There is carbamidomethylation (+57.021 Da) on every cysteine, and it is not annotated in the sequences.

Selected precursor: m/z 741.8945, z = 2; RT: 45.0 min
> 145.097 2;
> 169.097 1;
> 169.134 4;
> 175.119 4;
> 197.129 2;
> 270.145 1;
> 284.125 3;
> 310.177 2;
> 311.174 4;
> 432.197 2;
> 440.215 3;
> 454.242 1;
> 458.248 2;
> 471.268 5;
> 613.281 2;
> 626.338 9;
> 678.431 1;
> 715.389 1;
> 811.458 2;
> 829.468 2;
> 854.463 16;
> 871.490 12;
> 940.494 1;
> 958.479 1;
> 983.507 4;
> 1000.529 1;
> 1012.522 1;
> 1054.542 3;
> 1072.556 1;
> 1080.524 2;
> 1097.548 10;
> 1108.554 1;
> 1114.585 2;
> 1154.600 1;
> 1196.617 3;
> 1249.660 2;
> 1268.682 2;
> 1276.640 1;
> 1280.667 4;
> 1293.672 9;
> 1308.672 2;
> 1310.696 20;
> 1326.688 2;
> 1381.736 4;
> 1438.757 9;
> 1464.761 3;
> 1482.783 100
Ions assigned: 175.119 (y1) | 471.268 (y4) | 871.490 (y7) | 1000.529 (y8) | 1114.585 (y9) | 1310.696 (y11) | 1381.736 (y12) | 270.145 (b3) | 1012.522 (b9) | 1308.672 (b12) | 454.242 (y4-NH3) | 854.463 (y7-NH3) | 983.507 (y8-NH3) | 1097.548 (y9-NH3) | 1196.617 (y10-NH3) | 1293.672 (y11-NH3) | 145.097 (a2) | 1482.783 (p) | 311.174 (internal PVN) | 440.215 (internal PVNE) | 626.338 (internal PFRPQ)
Proposed peptide: TAPVNEPFRPQAR - secure
Precursor mass error: +0.4 ppm
Intensity explained: 79%
Precursor neutral mass: 1481.774 Da

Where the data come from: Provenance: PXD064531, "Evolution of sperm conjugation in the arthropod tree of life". Sample details: organism: Cuerna striata; material: spermatostyles (pooled from several males); extract: SDS-PAGE gel slice, in-gel tryptic digest; fraction: gel slice 3. Proteolytic enzyme: trypsin. Data acquired on Orbitrap Fusion Lumos.